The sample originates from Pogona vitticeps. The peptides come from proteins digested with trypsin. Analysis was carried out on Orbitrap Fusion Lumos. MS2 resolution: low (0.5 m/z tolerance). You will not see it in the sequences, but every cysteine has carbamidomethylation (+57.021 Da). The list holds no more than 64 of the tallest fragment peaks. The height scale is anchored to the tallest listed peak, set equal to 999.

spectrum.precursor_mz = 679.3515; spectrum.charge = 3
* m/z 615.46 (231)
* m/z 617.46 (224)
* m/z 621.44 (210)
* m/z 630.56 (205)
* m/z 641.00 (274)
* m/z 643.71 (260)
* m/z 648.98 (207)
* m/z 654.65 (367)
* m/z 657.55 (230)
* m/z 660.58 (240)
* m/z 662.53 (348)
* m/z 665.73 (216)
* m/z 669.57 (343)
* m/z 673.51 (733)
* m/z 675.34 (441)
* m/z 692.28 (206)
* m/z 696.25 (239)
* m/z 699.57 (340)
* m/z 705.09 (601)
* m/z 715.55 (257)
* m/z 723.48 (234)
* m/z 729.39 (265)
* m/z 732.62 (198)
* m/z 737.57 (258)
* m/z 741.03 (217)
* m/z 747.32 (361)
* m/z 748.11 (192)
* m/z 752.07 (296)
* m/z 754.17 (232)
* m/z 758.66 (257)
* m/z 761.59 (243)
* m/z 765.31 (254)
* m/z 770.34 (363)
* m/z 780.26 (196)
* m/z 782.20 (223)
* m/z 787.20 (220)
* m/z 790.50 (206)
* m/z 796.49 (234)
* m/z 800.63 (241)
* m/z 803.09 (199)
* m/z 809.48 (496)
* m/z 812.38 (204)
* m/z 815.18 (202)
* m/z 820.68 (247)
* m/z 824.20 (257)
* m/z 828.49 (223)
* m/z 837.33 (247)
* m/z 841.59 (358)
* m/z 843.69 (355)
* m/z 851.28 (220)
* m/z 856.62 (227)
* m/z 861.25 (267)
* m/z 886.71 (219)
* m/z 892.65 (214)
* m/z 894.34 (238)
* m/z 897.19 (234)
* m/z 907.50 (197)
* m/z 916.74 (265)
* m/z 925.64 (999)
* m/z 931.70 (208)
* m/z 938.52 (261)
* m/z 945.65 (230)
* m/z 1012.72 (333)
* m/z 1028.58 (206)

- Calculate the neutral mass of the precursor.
  Neutral mass: 2035.033 Da; formula: (m/z − 1.00728) × 3.

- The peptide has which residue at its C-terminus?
  Lysine, written K.

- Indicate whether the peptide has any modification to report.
  No, none to report.

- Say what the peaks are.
  y12^2 = 669.57, y6 = 692.28, b7 = 699.57, y13^2 = 747.32, b8 or y14^2 = 812.38, y16^2 = 897.19, y8 = 907.50, y17^2 = 925.64, b18^2 = 945.65, b10 = 1028.58

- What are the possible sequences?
    SVGAVERLTDTSKYTGSHK [very strong]

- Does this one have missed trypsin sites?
  missed=2; after R7 and K13.

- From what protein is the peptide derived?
  Tubulin polymerization-promoting protein family member 3 (TPPP3, A0ABM5ETQ8), residues 132 to 150.

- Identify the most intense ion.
  The m/z 925.64 peak is y17^2, meaning the last 17 residues (GAVERLTDTSKYTGSHK), charge 2+.